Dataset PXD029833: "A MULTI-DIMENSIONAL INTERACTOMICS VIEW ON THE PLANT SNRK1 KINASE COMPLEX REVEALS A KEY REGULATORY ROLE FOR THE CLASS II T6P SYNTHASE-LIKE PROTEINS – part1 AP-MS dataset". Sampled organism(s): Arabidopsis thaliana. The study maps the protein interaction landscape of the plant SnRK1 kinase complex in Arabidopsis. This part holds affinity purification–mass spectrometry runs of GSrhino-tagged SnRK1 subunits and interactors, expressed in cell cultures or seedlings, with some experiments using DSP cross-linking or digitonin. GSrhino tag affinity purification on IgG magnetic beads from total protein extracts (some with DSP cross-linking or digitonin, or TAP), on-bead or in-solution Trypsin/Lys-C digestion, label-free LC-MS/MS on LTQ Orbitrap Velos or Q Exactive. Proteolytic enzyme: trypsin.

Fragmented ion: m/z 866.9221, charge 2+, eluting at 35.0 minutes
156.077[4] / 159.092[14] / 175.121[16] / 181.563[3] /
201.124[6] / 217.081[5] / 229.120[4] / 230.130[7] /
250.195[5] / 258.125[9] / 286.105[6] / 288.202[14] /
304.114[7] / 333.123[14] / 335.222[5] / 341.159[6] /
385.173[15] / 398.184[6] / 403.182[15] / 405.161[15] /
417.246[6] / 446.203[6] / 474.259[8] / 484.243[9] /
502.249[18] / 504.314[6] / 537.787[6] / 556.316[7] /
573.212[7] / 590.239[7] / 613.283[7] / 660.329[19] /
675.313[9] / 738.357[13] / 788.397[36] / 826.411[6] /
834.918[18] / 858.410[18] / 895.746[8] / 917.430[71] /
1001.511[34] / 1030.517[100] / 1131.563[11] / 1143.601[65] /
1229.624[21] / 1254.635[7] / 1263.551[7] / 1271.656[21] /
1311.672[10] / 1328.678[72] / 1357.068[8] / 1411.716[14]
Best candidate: WAM(ox)GQLLEQNEELR
Confidence in the match: secure, 99%
Could also be: none close
Modifications: oxidation on M3
Molecular formula: C74H117N21O25S
Theoretical neutral mass: 1731.8250 Da
Intensity explained: 70%
Cleavages seen: 11 of 13
Peak labels:
159.09	imm W
175.12	y1
230.13	a2
258.13	b2
288.20	y2
333.12	internal-M(ox)GQ
341.16	b3-CH4SO
398.18	b4-CH4SO
405.16	b3
417.25	y3
573.21	b5-NH3
590.24	b5
660.33	y5
738.36	y12^2
788.40	y6
834.92	precursor-CH4SO^2
858.41	precursor-NH3^2
917.43	y7
1030.52	y8
1143.60	y9
1254.64	y10-NH3
1271.66	y10
1311.67	y11-NH3
1328.68	y11
1411.72	y12-CH4SO